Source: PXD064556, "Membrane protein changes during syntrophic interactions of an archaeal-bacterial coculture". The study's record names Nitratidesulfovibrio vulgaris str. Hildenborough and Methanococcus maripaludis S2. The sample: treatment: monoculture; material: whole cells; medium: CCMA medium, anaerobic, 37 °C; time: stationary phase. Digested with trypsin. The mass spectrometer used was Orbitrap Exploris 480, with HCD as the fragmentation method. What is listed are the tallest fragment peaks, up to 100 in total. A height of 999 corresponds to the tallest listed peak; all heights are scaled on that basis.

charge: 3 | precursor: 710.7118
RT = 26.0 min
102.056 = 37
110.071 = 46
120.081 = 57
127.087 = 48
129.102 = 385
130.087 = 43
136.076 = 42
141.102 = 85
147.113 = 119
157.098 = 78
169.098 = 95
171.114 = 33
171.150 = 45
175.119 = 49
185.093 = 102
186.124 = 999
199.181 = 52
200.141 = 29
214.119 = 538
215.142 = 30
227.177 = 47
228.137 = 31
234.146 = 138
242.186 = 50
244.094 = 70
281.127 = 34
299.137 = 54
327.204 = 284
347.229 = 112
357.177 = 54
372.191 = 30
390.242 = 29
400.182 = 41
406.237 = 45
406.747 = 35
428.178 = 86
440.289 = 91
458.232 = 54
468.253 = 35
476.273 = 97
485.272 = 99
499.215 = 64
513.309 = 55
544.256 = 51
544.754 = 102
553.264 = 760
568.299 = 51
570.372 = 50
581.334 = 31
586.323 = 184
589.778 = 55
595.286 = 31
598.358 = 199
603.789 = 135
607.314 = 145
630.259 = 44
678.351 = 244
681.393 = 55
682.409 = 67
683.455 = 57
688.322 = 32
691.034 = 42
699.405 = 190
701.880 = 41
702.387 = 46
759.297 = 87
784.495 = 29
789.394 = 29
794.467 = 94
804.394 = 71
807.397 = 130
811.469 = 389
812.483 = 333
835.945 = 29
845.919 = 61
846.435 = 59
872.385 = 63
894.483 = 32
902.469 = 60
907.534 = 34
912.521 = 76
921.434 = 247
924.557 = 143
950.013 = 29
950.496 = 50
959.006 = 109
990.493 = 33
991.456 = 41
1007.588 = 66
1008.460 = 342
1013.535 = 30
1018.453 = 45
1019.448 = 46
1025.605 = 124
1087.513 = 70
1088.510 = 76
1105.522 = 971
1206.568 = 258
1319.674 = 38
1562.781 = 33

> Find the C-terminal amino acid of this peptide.
Lysine, K.

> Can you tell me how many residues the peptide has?
It has 19 residues.

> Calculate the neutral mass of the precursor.
With 1.00728 as the proton mass, (m/z − 1.00728) × 3 = 2129.114 Da.

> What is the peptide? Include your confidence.
NVILKNEITPSNEAMELSK, very high, 99%

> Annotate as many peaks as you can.
imm(E) 102.056; y1-H2O 129.102; y1-NH3 130.087; y1 147.113; int(PS-CO) 157.098; int(PS) 185.093; a2 186.124; int(IL-CO) 199.181; b2 214.119; int(IL) 227.177; y2 234.146; int(LK) 242.186; int(NE) 244.094; int(PSN-H2O) 281.127; int(PSN) 299.137; b3 327.204; y3 347.229; int(NEI) 357.177; int(KNE) 372.191; int(TPSN) 400.182; b7++ 406.237; int(PSNE) 428.178; b4 440.289; y4 476.273; int(LKNE) 485.272; int(PSNEA) 499.215; b9++ 513.309; y10-H2O++ 544.256; y10-NH3++ 544.754; y10++ 553.264; y11++ 603.789; y5 607.314; int(PSNEAM) 630.259; y6 678.351; y7 807.397; b7 811.469; y15++ 845.919; y16++ 902.469; b8-NH3 907.534; y8 921.434; b8 924.557; y17-NH3++ 950.496; y17++ 959.006; b9-H2O 1007.588; y9 1008.460; b9 1025.605; y10-H2O 1087.513; y10-H2O M+1 1088.510; y10 1105.522; y11 1206.568

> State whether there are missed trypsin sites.
1 in total, after K5.